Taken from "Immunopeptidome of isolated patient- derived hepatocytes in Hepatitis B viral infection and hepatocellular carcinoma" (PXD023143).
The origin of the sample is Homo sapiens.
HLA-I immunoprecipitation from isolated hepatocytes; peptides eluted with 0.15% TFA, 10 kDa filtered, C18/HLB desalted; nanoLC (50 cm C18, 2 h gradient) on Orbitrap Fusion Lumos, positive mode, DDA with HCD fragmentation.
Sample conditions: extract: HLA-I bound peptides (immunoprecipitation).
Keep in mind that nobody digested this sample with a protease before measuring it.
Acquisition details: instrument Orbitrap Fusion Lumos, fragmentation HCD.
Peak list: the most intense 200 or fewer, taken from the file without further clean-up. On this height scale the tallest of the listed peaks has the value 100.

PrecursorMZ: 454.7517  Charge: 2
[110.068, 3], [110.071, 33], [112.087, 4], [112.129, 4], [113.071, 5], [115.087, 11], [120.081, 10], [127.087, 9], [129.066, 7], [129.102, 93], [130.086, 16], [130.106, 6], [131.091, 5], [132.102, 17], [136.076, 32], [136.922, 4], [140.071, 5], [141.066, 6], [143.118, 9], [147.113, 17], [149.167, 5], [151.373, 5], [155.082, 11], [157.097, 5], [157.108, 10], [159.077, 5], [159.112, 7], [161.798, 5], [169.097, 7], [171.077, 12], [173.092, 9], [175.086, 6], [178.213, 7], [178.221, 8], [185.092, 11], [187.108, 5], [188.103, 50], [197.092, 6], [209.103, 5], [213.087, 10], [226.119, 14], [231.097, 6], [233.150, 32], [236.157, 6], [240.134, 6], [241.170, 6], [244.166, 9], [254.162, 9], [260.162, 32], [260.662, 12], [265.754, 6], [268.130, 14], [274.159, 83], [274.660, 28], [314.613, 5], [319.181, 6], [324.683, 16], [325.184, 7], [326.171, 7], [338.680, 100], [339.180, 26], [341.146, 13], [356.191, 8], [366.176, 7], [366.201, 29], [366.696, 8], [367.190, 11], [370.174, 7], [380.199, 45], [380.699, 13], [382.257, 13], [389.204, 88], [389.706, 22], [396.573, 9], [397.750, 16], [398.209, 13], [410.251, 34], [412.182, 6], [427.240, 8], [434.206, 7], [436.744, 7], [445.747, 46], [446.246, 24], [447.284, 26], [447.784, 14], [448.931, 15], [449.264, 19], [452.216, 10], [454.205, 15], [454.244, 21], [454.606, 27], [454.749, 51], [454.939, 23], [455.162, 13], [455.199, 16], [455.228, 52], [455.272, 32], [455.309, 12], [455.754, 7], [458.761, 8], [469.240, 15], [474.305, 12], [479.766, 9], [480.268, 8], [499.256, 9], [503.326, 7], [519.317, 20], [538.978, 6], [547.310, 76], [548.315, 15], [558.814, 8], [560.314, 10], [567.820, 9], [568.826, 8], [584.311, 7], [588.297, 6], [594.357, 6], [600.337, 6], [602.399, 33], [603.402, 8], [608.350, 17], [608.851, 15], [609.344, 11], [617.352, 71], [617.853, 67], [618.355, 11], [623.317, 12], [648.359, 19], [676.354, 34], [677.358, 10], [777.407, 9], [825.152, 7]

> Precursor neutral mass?
Neutral mass: 907.489 Da; formula: (m/z − 1.00728) × 2.

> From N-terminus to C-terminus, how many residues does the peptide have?
A total of 8 residues.

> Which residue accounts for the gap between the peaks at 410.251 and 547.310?
The gap is 137.059, which matches histidine (H), residue mass 137.059.

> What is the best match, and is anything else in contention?
RPGVHETL
Chance of being right: 0.90
Other contenders: none

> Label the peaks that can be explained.
- 132.102: y1
- 233.150: y2
- 499.256: y4
- 254.162: b2
- 410.251: b4
- 547.310: b5
- 274.159: b5 2+
- 676.354: b6
- 338.680: b6 2+
- 777.407: b7
- 389.204: b7 2+
- 380.199: b7-H2O 2+
- 382.257: a4
- 519.317: a5
- 648.359: a6
- 445.747: parent-H2O 2+
- 454.749: parent 2+
- 366.176: internal VHE
- 110.071: H immonium
- 112.087: R-NH3 immonium
- 274.660: b5 2+ M+1
- 339.180: b6 2+ M+1
- 380.699: b7-H2O 2+ M+1
- 389.706: b7 2+ M+1
- 446.246: parent-H2O 2+ M+1
- 548.315: b5 M+1
- 677.358: b6 M+1

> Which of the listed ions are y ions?
y1, y2 and y4.

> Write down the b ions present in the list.
b2, b4, b5, b6 and b7.